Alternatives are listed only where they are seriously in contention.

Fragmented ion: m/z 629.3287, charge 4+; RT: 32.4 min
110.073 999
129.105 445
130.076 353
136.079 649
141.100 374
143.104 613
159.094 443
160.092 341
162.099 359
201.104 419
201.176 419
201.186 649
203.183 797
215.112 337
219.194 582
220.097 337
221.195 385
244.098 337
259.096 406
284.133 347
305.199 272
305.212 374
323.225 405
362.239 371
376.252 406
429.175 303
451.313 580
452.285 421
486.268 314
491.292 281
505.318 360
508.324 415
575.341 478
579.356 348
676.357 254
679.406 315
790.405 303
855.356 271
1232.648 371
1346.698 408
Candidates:
1. [iTRAQ8plex]-SLLTDHFNNMEESLAGK[iTRAQ8plex]	tentative, 60%
Labelled peaks:
110.073 999 H immonium
129.105 445 unknown
130.076 353 unknown
136.079 649 unknown
141.100 374 unknown
143.104 613 unknown
159.094 443 unknown
160.092 341 unknown
162.099 359 unknown
201.104 419 unknown
201.176 419 unknown
201.186 649 unknown
203.183 797 unknown
215.112 337 unknown
219.194 582 unknown
220.097 337 unknown
221.195 385 unknown
244.098 337 unknown
259.096 406 unknown
284.133 347 unknown
305.199 272 unknown
305.212 374 intact tag
323.225 405 unknown
362.239 371 unknown
376.252 406 unknown
429.175 303 unknown
451.313 580 y1
452.285 421 unknown
486.268 314 b6(2+)
491.292 281 unknown
505.318 360 unknown
508.324 415 unknown
575.341 478 unknown
579.356 348 unknown
676.357 254 unknown
679.406 315 unknown
790.405 303 unknown
855.356 271 unknown
1232.648 371 b8
1346.698 408 b9

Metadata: In terms of species, the sample is from Arachis hypogaea. The sample: run type: fraction series; material: shell; extract: high-pH reversed-phase peptide fraction; itraq channels: mixed treatment conditions. Protease used: trypsin. Data acquired on TripleTOF 5600.